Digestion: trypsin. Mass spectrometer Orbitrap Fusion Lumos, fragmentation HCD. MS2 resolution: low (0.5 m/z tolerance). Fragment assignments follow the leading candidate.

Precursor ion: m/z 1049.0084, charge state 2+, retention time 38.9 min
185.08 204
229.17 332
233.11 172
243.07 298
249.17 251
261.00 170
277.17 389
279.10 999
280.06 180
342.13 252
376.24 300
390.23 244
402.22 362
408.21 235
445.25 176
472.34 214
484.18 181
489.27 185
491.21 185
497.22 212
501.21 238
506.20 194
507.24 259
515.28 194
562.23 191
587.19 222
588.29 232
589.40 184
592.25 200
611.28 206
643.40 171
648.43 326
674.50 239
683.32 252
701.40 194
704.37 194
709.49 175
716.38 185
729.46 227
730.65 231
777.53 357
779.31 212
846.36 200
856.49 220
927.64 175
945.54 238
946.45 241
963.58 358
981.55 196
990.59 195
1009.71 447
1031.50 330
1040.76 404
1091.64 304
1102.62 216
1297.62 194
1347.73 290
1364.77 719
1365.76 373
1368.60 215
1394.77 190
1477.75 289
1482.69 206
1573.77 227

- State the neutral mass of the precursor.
  Taking the proton mass 1.00728 off the m/z and then multiplying by 2 gives 2096.002 Da.

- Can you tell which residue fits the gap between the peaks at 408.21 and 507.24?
  Observed difference: 99.03. Matching residue: valine (V). Residue mass: 99.07.

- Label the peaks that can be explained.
  y2 +ME (279.10), y3 +E (408.21), y4 +V (507.24), b2 +IY (277.17), b3 +V (376.24), b5 +SE (592.25), b7 +GQ (777.53), b9 +SV (963.58), b10 +Q (1091.64), b13 +SGE (1364.77), b14 +L (1477.75), y3-H2O (390.23), y4-H2O (489.27), b4-H2O (445.25), b8-H2O (846.36), b9-H2O (945.54), b9-NH3 (946.45), b13-NH3 (1347.73), b15-NH3 (1573.77), a2 (249.17), b13 isotope (1365.76)

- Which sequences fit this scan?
  1. IYVSEGQSVQSGELIVEME | confident

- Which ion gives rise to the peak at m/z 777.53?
  The ion b7 accounts for m/z 777.53: the first 7 residues (IYVSEGQ), charge 1+.

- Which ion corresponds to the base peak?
  Peak at m/z 279.10, assigned y2: the last 2 residues (ME), charge 1+.